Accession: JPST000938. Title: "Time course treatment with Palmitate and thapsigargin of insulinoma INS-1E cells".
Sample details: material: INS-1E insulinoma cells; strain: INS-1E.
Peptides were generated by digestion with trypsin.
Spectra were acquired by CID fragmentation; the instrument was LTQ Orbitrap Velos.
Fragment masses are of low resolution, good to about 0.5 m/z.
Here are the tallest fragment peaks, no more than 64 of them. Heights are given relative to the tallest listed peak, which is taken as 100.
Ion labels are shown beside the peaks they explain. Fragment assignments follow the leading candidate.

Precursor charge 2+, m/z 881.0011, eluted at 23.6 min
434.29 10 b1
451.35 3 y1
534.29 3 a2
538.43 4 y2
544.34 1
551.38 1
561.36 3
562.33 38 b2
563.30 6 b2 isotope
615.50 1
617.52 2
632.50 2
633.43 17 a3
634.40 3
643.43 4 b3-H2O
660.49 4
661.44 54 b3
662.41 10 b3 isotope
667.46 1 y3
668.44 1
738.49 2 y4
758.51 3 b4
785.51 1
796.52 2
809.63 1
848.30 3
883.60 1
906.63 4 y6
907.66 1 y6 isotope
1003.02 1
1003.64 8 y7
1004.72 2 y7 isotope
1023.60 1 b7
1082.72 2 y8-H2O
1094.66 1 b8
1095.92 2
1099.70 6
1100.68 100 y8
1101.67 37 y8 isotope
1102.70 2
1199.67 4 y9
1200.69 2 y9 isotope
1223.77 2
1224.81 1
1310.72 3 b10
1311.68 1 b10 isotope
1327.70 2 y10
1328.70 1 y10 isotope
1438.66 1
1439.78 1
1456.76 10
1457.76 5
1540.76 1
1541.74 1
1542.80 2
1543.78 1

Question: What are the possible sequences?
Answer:
1. (+304.21)-EQVPPPAAESK(+304.21), probability 99%

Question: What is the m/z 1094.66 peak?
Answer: Assignment for m/z 1094.66: b8, i.e. the first 8 residues (EQVPPPAA), charge 1+.

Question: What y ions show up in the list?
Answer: y1, y2, y3, y4, y6, y7, y8, y9 and y10.